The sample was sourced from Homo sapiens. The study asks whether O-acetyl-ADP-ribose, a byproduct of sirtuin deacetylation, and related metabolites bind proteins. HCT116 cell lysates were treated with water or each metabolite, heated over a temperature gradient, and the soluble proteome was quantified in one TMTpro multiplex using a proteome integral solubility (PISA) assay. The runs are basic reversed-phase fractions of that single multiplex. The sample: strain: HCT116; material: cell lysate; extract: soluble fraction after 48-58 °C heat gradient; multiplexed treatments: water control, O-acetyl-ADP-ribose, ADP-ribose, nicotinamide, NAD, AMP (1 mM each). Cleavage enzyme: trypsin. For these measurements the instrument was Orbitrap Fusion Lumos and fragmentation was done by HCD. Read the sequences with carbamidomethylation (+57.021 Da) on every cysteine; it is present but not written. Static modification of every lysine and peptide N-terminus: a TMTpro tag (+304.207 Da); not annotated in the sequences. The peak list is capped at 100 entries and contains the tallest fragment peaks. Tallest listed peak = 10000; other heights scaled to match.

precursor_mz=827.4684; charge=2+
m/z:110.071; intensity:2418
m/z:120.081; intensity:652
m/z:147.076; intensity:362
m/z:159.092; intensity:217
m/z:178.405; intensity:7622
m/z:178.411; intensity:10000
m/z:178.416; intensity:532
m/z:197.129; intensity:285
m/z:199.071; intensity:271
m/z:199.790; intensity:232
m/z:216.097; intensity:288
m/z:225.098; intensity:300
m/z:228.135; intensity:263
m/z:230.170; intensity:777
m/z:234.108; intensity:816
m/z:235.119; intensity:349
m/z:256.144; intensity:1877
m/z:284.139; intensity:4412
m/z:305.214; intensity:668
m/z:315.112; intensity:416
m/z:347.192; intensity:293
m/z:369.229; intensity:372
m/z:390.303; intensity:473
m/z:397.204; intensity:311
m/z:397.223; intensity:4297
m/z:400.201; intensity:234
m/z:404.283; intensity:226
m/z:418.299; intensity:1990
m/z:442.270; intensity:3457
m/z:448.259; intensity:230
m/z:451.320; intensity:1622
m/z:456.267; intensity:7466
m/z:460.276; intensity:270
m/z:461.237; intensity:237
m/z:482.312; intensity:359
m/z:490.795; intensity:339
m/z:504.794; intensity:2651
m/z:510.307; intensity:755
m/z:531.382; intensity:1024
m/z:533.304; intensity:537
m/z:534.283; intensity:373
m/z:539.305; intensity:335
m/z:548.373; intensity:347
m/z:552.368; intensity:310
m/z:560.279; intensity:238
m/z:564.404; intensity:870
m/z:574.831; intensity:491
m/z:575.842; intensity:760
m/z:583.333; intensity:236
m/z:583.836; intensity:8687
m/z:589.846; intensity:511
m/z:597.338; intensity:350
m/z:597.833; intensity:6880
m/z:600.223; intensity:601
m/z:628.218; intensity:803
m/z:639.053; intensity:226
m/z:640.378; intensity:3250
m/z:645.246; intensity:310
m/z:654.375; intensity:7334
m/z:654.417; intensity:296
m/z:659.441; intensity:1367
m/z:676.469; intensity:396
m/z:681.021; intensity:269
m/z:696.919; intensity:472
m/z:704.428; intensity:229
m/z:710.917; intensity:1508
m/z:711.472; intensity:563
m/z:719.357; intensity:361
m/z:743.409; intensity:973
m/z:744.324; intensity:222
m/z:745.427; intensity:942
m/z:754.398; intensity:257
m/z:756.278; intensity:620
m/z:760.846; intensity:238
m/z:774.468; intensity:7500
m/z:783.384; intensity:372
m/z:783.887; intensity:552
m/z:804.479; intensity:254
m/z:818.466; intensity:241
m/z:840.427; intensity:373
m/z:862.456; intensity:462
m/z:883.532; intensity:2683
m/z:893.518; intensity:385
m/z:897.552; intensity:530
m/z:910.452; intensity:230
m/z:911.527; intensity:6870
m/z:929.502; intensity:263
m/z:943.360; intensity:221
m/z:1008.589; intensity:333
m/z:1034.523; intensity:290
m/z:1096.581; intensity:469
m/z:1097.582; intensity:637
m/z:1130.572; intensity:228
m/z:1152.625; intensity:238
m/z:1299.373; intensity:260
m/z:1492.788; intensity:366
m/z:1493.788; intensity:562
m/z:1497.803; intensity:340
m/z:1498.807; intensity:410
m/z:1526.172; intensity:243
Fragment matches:
774.468 b_4
456.267 b_5^2
654.375 b_8^2
597.833 b_7^2
911.527 b_5
284.139 int PW
397.223 int PWL
442.270 y_4-18
883.532 a_5
504.794 b_6^2
110.071 imm. H
418.299 b_1
256.144 int PW-28
710.917 b_9^2
659.441 b_3
531.382 b_2
743.409 y_6
745.427 b_10-18^2
234.108 y_2
510.307 int PWLL
305.214 intact tag
390.303 a_1
862.456 y_7-18
893.518 b_5-18
534.283 int HPWL
147.076 y_1
597.338 int PWLLS
235.119 int HP
347.192 y_3
216.097 y_2-18
460.276 y_4
818.466 precursor-18^2
159.092 imm. W
Candidate: LLQDHPWLLSQ
Confidence: very strong, 99%
Chemical formula: C71[13C]7H121N17[15N]2O20
Calculated mass: 1652.9211 Da
Cleavages seen: 10 of 10
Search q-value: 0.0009
Measured neutral mass: 1652.922 Da
Order not fixed by the main ion series: none